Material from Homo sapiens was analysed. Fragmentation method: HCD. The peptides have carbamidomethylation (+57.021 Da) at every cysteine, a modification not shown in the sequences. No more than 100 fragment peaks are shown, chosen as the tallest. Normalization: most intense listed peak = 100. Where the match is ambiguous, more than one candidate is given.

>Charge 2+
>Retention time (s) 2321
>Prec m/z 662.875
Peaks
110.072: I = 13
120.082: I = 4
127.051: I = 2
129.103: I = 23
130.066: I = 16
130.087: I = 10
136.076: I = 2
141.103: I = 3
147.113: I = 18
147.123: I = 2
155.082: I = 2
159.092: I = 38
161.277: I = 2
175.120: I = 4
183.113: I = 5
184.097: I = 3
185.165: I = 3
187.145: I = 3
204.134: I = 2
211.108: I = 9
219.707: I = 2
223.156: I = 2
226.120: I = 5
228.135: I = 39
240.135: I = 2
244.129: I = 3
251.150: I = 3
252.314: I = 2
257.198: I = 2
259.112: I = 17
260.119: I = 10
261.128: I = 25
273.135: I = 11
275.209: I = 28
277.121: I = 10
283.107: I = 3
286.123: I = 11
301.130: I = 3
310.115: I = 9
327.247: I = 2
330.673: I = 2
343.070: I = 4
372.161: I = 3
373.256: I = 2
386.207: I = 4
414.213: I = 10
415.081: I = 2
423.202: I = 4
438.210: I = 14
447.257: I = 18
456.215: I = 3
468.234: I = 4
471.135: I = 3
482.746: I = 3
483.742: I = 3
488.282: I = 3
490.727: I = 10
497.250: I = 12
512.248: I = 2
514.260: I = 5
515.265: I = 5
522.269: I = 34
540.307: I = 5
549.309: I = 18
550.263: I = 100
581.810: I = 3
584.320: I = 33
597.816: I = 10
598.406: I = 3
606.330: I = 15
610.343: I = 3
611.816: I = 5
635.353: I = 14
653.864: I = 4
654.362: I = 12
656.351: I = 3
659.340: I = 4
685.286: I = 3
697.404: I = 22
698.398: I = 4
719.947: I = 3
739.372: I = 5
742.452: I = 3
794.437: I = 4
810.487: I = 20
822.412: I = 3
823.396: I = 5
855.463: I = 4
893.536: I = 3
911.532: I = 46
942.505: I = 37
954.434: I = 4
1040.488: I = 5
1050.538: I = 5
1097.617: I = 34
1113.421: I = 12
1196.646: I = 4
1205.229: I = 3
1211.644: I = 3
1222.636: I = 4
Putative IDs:
#1 INWTLIHGDKK (confidence 99%)
Formula: C61H97N17O16
Monoisotopic mass: 1323.7299 Da
Explained intensity: 52%
Source protein: Cytosolic 10-formyltetrahydrofolate dehydrogenase (ALDH1L1, O75891)
Position in protein: 119-129
Protein's organism: Homo sapiens
Residues the ladder does not order: G8-D9
Matched peaks: Imm-H = 110.07 | y_1-H2O = 129.10 | y_1-NH3 = 130.09 | y_1 = 147.11 | Imm-W = 159.09 | b_2-NH3 = 211.11 | internal IH-CO = 223.16 | b_2 = 228.14 | internal DK = 244.13 | internal IH = 251.15 | y_2-H2O = 257.20 | internal NW-CO = 273.14 | y_2 = 275.21 | internal NW = 301.13 | internal HGD = 310.12 | b_3 = 414.21 | internal IHGD = 423.20 | internal HGDK = 438.21 | y_4 = 447.26 | b_4-H2O = 497.25 | b_4 = 515.27 | y_9-H2O++ = 540.31 | y_9++ = 549.31 | y_5 = 584.32 | y_10-NH3++ = 597.82 | y_10++ = 606.33 | b_5-H2O = 610.34 | p-H2O++ = 653.86 | p-NH3++ = 654.36 | y_6 = 697.40 | y_7 = 810.49 | y_8-H2O = 893.54 | y_8 = 911.53 | b_9 = 1050.54 | y_9 = 1097.62 | y_10 = 1211.64